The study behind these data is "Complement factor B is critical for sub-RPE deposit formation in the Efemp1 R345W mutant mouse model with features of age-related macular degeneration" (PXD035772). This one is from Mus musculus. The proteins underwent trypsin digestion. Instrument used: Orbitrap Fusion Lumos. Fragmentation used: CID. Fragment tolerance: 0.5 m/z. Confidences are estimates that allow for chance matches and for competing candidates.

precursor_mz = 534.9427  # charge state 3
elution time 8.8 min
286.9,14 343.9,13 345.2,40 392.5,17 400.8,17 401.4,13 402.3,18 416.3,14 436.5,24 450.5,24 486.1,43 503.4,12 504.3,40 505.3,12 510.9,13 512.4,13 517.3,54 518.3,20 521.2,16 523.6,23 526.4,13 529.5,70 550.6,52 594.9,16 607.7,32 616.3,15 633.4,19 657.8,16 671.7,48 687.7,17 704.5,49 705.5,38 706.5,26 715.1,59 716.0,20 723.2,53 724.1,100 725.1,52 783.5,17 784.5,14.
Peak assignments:
- 504.3: y4
- 633.4: y5
- 704.5: y6
- 402.3: y7^2
- 416.3: b2
- 286.9: b3^2
- 400.8: b5^2
- 486.1: b7^2
- 550.6: b8^2
- 607.7: b9^2
- 671.7: b10^2
- 715.1: b11^2
- 616.3: y5-NH3
- 783.5: b5-NH3
- 343.9: b4^2 or y6-H2O^2
- 450.5: b6^2 or y8-H2O^2
- 505.3: y4 iso1
Match: (tmt)-GERNNVAENQSR
Assignment confidence: near certain
PTMs: a TMT 6/10/11-plex tag on the N-terminus; Elemental formula: C60[13C]4H108N23[15N]O24; Precursor error: -0.6 ppm; Bond coverage: 9 of 11; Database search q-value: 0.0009; Protein: Peptidyl-prolyl cis-trans isomerase FKBP4 (Fkbp4, P30416); Measured neutral mass: 1601.806 Da